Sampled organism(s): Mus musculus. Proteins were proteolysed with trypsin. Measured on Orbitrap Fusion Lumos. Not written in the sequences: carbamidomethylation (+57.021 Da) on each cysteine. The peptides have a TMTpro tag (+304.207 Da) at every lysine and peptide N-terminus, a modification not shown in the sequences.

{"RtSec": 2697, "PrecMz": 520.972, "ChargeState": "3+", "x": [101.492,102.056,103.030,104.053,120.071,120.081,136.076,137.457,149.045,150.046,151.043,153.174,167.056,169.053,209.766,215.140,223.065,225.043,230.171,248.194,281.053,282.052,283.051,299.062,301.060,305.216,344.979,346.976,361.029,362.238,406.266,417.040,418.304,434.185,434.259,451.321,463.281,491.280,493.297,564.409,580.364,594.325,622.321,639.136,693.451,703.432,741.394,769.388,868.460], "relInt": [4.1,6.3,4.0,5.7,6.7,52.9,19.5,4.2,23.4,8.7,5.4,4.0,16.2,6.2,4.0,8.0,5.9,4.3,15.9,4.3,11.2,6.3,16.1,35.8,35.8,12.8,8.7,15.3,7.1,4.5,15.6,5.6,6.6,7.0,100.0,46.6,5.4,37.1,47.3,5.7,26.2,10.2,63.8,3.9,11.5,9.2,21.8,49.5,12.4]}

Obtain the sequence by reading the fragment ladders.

The precursor, m/z 520.972 with charge state 3+, has neutral mass 1559.894 Da.

y ions: C-terminus first, starting mass water plus a proton (19.018):
y1 451.321: +432.303 = K(+304.21)
y2 580.364: +129.043 = E
y3 693.451: +113.087 = L/I
Remaining mass between the last y ion and MH+: 867.45 = residues left unassigned

Stepping through the b ions from the N-terminus, beginning from a proton (1.007):
b1 362.238: +361.231 = G with the terminal +304.21
b2 491.280: +129.042 = E
b3 622.321: +131.041 = M
b4 769.388: +147.067 = F
b5 868.460: +99.072 = V
The last b ion falls 674.43 short of MH+ minus water, which corresponds to residues left unassigned

The matched sequence, GEMFVLEK, has a theoretical mass of 1559.888 Da. The mass differences alone cannot distinguish L from I.

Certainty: 99%
Peaks accounted for: y1+ +K (451.321); y2+ +E (580.364); y3+ +L (693.451); b1+ +G (362.238); b2+ +E (491.280); b3+ +M (622.321); b4+ +F (769.388); b5+ +V (868.460); a2+ (463.281); a3+ (594.325); a4+ (741.394); immonium E (102.056); immonium M (104.053); immonium F (120.081); tag ion (305.216)